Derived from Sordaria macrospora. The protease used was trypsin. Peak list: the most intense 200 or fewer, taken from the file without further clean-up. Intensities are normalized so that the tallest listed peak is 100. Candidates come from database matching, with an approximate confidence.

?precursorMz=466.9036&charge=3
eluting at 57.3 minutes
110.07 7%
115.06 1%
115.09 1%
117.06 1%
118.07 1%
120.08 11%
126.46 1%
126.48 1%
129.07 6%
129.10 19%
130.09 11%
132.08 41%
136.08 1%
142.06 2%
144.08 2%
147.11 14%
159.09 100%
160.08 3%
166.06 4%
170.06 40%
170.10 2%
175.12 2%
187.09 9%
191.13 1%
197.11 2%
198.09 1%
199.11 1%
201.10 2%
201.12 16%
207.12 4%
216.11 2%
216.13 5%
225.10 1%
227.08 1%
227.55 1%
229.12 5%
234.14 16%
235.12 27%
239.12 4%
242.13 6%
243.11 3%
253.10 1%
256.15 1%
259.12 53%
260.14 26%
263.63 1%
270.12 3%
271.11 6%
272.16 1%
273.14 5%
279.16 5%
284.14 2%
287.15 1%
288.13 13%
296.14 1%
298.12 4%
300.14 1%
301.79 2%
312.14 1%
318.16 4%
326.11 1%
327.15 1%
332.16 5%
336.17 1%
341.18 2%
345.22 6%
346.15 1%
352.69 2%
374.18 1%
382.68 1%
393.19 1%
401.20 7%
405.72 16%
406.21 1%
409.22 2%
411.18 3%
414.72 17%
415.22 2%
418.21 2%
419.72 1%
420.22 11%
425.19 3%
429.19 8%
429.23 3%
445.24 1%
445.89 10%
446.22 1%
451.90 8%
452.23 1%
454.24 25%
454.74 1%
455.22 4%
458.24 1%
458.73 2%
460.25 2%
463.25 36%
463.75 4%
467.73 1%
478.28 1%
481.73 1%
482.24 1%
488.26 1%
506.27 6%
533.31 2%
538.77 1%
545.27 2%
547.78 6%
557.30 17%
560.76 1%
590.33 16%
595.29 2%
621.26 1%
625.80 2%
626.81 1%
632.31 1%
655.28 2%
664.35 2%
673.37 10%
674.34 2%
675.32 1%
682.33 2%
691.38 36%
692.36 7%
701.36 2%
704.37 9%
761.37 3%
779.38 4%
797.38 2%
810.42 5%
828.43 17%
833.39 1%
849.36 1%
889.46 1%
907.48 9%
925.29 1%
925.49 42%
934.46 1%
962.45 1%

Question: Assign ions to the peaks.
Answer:
- 147.11: y1 +K
- 234.14: y2 +S
- 420.22: y3 +W
- 533.31: y4 +L
- 590.33: y5 +G
- 691.38: y6 +T
- 828.43: y7 +H
- 414.72: y7++
- 925.49: y8 +P
- 463.25: y8++
- 288.13: b2 +WT
- 129.10: y1-H2O
- 130.09: y1-NH3
- 216.13: y2-H2O
- 287.15: y5-NH3++
- 673.37: y6-H2O
- 810.42: y7-H2O
- 405.72: y7-H2O++
- 907.48: y8-H2O
- 454.24: y8-H2O++
- 547.78: y9-NH3++
- 270.12: b2-H2O
- 260.14: a2
- 207.12: int PH-CO
- 235.12: int PH
- 239.12: int HT
- 256.15: int WP-CO
- 284.14: int WP
- 318.16: int PHT-H2O
- 336.17: int PHT
- 393.19: int PHTG
- 409.22: int HTGL
- 458.24: int TGLW
- 506.27: int PHTGL
- 159.09: W immonium
- 406.21: y7-H2O++ isotope
- 415.22: y7++ isotope
- 454.74: y8-H2O++ isotope
- 463.75: y8++ isotope

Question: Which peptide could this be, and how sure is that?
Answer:
1. WTWPHTGLWSK (0.99)

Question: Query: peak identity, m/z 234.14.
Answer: m/z 234.14 is due to y2, that is, the last 2 residues (SK), charge 1+.

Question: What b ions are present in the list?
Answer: b2.